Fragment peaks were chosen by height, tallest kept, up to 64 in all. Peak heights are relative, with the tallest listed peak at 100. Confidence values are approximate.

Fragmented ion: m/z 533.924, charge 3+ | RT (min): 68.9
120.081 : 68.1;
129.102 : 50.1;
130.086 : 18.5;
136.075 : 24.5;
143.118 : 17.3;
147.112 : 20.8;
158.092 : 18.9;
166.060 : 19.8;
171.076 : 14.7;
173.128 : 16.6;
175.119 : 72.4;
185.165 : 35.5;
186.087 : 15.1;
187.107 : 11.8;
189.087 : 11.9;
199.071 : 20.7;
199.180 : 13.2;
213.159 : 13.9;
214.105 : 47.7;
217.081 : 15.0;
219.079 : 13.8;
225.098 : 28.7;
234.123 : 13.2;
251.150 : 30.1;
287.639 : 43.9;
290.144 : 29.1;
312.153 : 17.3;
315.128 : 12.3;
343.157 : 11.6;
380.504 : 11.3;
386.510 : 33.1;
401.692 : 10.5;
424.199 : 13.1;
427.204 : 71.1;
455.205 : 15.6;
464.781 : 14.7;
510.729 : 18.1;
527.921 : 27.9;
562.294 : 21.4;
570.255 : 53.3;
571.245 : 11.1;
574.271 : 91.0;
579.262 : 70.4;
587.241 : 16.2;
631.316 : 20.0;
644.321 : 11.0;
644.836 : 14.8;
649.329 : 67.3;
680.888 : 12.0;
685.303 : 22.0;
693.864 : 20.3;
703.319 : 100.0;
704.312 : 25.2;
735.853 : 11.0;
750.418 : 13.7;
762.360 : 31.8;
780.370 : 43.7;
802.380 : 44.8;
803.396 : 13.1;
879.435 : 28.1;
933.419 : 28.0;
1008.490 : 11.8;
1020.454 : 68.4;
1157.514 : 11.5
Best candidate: ESIIHSMVEFHDR (confidence 0.99)
PTMs: none
Molecular formula: C69H106N20O22S
Calculated mass: 1598.7511 Da
Bond coverage: 11 of 12
Protein match: 1-deoxy-D-xylulose 5-phosphate reductoisomerase (dxr, A0ABM5LWK5)
Organism: Bacillus atrophaeus
Observed mass: 1598.750 Da
Residues whose order the peaks leave open: none
Peak annotations: y(5)+ 703.32, y(4)+ 574.27, y(1)+ 175.12, y(3)+ 427.20, y(9)++ 579.26, y(8)+ 1020.45, imm. F 120.08, b(6)-H2O+ 649.33, y(9)-H2O++ 570.26, y(3)++ 214.11, y(6)+ 802.38, y(4)++ 287.64, b(7)-H2O+ 780.37, IH internal 251.15, y(2)+ 290.14, HS internal 225.10, b(8)-H2O+ 879.44, y(7)+ 933.42, precursor-H2O+++ 527.92, b(12)-H2O++ 704.31, y(5)-H2O+ 685.30, b(5)-H2O+ 562.29, b(2)-H2O+ 199.07, y(1)-NH3+ 158.09, y(8)++ 510.73, b(3)-H2O+ 312.15, HSMV internal 455.21, b(2)+ 217.08, SM internal 219.08, a(2)+ 189.09, b(9)-H2O+ 1008.49, y(5)-H2O++ 343.16, y(9)+ 1157.51, y(12)++ 735.85, y(6)++ 401.69

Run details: Organism(s): Bacillus atrophaeus ATCC 9372. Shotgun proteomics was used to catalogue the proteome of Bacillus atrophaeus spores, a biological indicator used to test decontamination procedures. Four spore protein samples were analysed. Conditions of this sample: strain: ATCC 9372; material: spores; extract: SDS-PAGE single band, trypsin digest. Digested with trypsin. Spectrometer: Q Exactive HF.